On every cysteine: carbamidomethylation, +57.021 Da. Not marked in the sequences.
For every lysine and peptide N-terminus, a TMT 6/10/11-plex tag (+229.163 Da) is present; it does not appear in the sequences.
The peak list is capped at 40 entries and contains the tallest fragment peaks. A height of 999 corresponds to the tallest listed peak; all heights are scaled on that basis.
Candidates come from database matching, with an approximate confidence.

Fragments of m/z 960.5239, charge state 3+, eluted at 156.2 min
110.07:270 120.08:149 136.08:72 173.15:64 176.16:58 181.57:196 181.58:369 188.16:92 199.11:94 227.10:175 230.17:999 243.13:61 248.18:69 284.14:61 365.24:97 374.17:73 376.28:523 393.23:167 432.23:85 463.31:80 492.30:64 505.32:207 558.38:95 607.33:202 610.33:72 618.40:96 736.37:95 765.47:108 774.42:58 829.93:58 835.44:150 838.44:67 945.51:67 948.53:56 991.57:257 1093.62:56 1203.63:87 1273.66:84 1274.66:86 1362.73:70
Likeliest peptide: YVDEVIRDAPWTLTPEFLEK
Assignment confidence: 99%
Not ruled out: none found
Mods: only the fixed ones
Bonds covered: 12 of 19
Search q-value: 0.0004
Protein's organism: Mus musculus
Explained peaks: [(120.08, "imm. F"), (136.08, "imm. Y"), (199.11, "internal-TP"), (227.10, "internal-PE"), (230.17, "tag ion"), (243.13, "internal-LE"), (284.14, "internal-PW"), (365.24, "a1"), (374.17, "internal-PEF"), (376.28, "y1"), (393.23, "b1"), (492.30, "b2"), (505.32, "y2"), (607.33, "b3"), (610.33, "b8(2+)"), (618.40, "y3"), (736.37, "b4"), (765.47, "y4"), (835.44, "b5"), (948.53, "b6"), (991.57, "y6"), (1273.66, "b9-NH3"), (1274.66, "b9-NH3+i")]

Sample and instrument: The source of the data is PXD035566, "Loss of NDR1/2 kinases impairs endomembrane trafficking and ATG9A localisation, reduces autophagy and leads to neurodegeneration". This sample is of Mus musculus origin. Experimental condition: strain: C57BL/6J background; material: hippocampus; time: postnatal day 20; extract: total proteome (phospho-enrichment flow-through), high-pH reversed-phase fraction; tmt mix: 5 control and 5 Ndr1/2 double knockout hippocampi; fraction: high-pH fraction 4. The protease used was trypsin. Fragment spectra were generated by HCD and measured on Orbitrap Eclipse.